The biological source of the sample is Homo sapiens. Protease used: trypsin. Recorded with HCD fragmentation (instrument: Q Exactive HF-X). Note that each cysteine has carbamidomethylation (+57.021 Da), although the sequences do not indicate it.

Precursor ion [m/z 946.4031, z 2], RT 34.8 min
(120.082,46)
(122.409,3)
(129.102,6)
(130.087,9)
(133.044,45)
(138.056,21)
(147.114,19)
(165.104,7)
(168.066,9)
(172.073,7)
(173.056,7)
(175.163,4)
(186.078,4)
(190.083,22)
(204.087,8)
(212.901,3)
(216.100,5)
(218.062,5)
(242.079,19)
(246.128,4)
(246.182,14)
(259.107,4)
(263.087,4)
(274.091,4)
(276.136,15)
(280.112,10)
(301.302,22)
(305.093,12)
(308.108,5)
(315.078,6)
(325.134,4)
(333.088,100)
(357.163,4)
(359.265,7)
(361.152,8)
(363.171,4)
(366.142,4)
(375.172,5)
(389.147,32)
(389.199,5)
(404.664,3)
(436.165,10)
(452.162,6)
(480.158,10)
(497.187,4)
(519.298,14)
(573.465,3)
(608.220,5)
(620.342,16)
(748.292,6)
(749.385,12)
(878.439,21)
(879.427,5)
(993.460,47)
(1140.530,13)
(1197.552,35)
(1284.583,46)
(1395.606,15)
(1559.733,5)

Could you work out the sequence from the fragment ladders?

The neutral mass of the precursor (m/z 946.4031, 2+) is 1890.792 Da.

The y-ion series, read from the C-terminus, with a start of 19.018 (water plus a proton):
y1 147.114: +128.096 = K
y2 246.182: +99.068 = V
y3 359.265: +113.083 = L/I
y4 519.298: +160.033 = C(+57.02)
y5 620.342: +101.044 = T
y6 749.385: +129.043 = E
y7 878.439: +129.054 = E
y8 993.460: +115.021 = perhaps D
y9 1140.530: +147.070 = F
y10 1197.552: +57.022 = G
y11 1284.583: +87.031 = S
From the final y ion to the full peptide (MH+): 607.22 = an open gap

b series, read from the N-terminus, beginning at a proton (1.007):
b2 173.056: +172.049 = a gap (could be D + G, in either order)
b3 333.088: +160.032 = C(+57.02)
b4 480.158: +147.070 = F
b5 608.220: +128.062 = Q

That gives [172.049 Da]CFQSGF[115.021 Da]EETCLVK; these steps do not settle the rest. Leu and Ile weigh the same, so both are written L.

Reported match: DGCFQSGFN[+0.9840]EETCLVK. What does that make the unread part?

- DG: calculated 172.048, observed 172.049
- N[+0.9840]: calculated 115.027, observed 115.021
Total: 1890.776 Da calculated, 1890.792 Da from the precursor.

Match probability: 98%
Fragment annotation: 120.08 (immonium F); 129.10 (y1-H2O); 130.09 (y1-NH3); 133.04 (immonium C(cam)); 147.11 (y1); 173.06 (b2); 216.10 (internal-QS); 218.06 (internal-GC); 246.18 (y2); 276.14 (internal-FQ); 280.11 (internal-CF-CO); 305.09 (a3); 308.11 (internal-CF); 315.08 (b3-H2O); 333.09 (b3); 357.16 (internal-TCL-H2O); 359.27 (y3); 363.17 (internal-FQS); 375.17 (internal-TCL); 436.17 (internal-CFQ); 452.16 (a4); 480.16 (b4); 519.30 (y4); 608.22 (b5); 620.34 (y5); 749.39 (y6); 878.44 (y7); 993.46 (y8); 1140.53 (y9); 1197.55 (y10); 1284.58 (y11); 1395.61 (y12-NH3)